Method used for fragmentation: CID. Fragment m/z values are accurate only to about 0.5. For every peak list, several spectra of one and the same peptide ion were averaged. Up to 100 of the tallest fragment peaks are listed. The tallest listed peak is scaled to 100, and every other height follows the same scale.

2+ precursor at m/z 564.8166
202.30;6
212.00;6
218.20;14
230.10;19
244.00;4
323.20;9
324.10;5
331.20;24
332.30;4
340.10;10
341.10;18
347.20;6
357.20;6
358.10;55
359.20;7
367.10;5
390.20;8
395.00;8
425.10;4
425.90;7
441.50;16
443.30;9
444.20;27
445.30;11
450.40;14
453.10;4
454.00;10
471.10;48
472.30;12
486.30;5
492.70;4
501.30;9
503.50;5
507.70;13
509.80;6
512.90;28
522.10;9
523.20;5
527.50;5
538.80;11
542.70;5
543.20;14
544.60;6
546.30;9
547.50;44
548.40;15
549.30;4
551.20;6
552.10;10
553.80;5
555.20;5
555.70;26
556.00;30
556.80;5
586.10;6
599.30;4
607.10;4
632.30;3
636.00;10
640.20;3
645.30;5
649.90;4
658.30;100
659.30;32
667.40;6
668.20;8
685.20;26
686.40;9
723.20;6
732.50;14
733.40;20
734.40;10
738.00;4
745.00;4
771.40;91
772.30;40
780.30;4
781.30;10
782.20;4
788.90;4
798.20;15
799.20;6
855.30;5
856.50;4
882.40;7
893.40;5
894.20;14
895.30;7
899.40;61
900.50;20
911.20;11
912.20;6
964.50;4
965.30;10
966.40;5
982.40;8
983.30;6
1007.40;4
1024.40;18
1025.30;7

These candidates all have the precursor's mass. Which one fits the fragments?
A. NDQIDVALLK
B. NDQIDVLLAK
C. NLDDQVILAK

B, sequence NDQIDVLLAK. Match counts for b and y ions: 13 for A, 17 for B and 10 for C.

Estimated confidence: 99%
Fragment assignments: b2-H2O 212.00, y2 218.20, b2 230.10, y3 331.20, b3-H2O 340.10, b3-NH3 341.10, b3 358.10, b3 isotope 359.20, y4 444.20, y4 isotope 445.30, y8++ 450.40, b4-H2O 453.10, b4-NH3 454.00, b4 471.10, b4 isotope 472.30, y9++ 507.70, y5 543.20, prec-H2O++ 556.00, b5 586.10, y6-H2O 640.20, y6 658.30, y6 isotope 659.30, b6-NH3 668.20, b6 685.20, y7 771.40, y7 isotope 772.30, b7-H2O 780.30, b7-NH3 781.30, b7-NH3 isotope 782.20, b7 798.20, b7 isotope 799.20, y8-NH3 882.40, b8-H2O 893.40, y8 899.40, y8 isotope 900.50, b8 911.20, b8 isotope 912.20, b9-H2O 964.50, b9-NH3 965.30, b9-NH3 isotope 966.40, b9 982.40, b9 isotope 983.30